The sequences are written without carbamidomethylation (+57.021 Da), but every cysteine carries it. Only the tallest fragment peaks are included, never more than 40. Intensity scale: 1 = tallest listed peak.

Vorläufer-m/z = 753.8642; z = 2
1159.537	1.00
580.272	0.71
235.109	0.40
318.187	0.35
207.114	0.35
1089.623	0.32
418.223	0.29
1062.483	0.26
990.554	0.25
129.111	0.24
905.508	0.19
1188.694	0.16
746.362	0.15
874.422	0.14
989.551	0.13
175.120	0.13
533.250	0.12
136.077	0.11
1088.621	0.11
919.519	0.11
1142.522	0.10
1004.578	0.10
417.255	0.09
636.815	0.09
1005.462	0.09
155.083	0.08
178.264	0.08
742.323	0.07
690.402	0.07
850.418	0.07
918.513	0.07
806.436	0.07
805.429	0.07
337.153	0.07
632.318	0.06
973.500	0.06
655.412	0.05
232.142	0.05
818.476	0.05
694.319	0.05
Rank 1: AYLPGMQNVDWGR
Probability: 99%
Could also be: nothing close
Formula: C67H99N19O19S | Monoisotopic mass: 1505.7085 Da | Protein: Probable 3-oxoacyl-[acyl-carrier protein] reductase protein (RHE_CH01048, Q2KBC9) | Organism: Rhizobium etli | Residues whose order the peaks leave open: A1-Y2
Identified fragments:
| m/z | ion |
|---|---|
| 175.120 | y1 |
| 232.142 | y2 |
| 418.223 | y3 |
| 533.250 | y4 |
| 632.318 | y5 |
| 746.362 | y6 |
| 874.422 | y7 |
| 1005.462 | y8 |
| 1062.483 | y9 |
| 1159.537 | y10 |
| 580.272 | y10²⁺ |
| 636.815 | y11²⁺ |
| 235.109 | b2 |
| 207.114 | a2 |
| 155.083 | internal PG |
| 136.077 | imm Y |

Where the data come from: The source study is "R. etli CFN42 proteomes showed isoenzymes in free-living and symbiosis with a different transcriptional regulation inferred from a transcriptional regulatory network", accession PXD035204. The sample was taken from Rhizobium etli CFN 42. Recorded for this sample: strain: CFN42; material: bacteroids from root nodules; setting: symbiosis with Phaseolus vulgaris; time: 18 days post-inoculation. The protease here was trypsin. Instrument: LTQ (fragmentation by HCD).